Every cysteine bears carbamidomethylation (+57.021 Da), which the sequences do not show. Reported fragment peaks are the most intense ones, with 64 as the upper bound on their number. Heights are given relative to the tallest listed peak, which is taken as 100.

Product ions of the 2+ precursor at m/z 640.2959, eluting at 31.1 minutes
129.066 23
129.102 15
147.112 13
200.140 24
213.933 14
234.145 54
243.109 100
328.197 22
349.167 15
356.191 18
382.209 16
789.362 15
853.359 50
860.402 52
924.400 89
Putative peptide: GANLAM(ox)EEVDSK
Conf.: 0.99
Other possibilities: none
PTMs: oxidation on M6
Molecular formula: C51H86N14O22S
Calculated mass: 1278.5762 Da
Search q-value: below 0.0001
Observed mass: 1278.577 Da
Assignments: b2 129.066; y1-H2O 129.102; y1 147.112; y2 234.145; b3 243.109; a4 328.197; y3 349.167; b4 356.191; y7-CH4SO 789.362; y7 853.359; y8-CH4SO 860.402; y8 924.400

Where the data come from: Sample organism: Microbacterium sp. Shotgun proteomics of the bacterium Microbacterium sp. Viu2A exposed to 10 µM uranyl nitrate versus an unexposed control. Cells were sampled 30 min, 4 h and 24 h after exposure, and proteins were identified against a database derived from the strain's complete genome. Experimental condition: strain: Viu2A. Proteins were cut into peptides with trypsin. Acquired on Q Exactive HF.